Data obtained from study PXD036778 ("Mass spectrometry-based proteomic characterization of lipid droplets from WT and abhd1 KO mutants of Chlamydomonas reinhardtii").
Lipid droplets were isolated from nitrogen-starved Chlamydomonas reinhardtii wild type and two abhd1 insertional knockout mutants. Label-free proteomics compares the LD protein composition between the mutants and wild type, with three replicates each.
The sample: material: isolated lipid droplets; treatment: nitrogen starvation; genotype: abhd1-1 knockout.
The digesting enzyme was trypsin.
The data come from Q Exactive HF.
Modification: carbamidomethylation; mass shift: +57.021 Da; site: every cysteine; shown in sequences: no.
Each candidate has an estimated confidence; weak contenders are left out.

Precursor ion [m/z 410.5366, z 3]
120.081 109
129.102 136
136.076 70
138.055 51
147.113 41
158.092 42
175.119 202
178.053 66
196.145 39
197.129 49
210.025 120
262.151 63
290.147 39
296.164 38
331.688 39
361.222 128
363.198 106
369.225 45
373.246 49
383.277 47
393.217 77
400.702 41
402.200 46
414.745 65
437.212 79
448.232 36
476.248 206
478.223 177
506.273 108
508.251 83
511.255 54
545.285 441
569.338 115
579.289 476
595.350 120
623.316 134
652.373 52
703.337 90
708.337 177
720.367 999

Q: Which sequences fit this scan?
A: AM[+15.9949]YKPFDSVR
Estimated confidence: very strong

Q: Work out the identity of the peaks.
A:
ion	m/z
immonium F	120.081
immonium Y	136.076
y1-NH3	158.092
y1	175.119
y3	361.222
y4	476.248
y8^2	506.273
y5	623.316
y6-NH3	703.337
y6	720.367

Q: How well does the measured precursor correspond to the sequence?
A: The calculated value is m/z 410.5376, and the resulting error is -2.5 ppm.